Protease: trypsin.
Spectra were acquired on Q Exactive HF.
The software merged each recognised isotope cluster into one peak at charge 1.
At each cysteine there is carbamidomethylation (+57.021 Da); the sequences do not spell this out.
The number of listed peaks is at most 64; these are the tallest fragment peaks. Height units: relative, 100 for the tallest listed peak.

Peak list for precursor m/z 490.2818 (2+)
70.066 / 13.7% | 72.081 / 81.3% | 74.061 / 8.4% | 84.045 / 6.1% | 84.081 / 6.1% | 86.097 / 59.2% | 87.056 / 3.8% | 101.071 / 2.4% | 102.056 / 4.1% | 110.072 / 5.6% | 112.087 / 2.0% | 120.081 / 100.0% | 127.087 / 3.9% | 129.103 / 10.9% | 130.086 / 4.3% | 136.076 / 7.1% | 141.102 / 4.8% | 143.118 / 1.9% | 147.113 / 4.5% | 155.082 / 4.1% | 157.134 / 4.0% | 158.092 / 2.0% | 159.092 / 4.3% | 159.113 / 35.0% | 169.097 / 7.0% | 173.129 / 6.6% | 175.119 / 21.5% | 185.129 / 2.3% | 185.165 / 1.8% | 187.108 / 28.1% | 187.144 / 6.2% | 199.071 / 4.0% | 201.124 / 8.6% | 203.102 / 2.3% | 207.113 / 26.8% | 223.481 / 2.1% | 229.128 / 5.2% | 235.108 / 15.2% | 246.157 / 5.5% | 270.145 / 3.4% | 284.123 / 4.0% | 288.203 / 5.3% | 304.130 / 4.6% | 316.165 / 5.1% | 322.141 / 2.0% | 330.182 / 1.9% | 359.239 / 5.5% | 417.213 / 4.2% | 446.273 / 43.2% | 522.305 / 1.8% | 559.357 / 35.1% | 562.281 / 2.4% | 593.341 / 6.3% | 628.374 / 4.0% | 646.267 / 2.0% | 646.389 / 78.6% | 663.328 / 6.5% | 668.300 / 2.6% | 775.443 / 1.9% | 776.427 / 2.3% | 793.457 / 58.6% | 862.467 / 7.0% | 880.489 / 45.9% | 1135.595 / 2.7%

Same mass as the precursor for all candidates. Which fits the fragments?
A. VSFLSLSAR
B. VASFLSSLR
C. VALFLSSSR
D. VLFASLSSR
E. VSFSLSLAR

E, namely VSFSLSLAR.

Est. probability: 99%
Fragment annotation: imm(F) = 120.081, imm(V) = 72.081, y6+ = 646.389, imm(L/I) = 86.097, y7+ = 793.457, y8+ = 880.489, y4+ = 446.273, y5+ = 559.357, a2+ = 159.113, b2+ = 187.108, int SF-CO = 207.113, y1+ = 175.119, int SF = 235.108, int SL = 201.124, b2-H2O+ = 169.097, int SL-CO = 173.129, y2+ = 246.157, y3+ = 359.239, y2-NH3+ = 229.128, b3-H2O+ = 316.165, int SFS-H2O = 304.130, y6-H2O+ = 628.374, int LA-CO = 157.134, int LA = 185.129, y7-NH3+ = 776.427, int SFS = 322.141, imm(R-NH3) = 112.087, y1-NH3+ = 158.092, y7-H2O+ = 775.443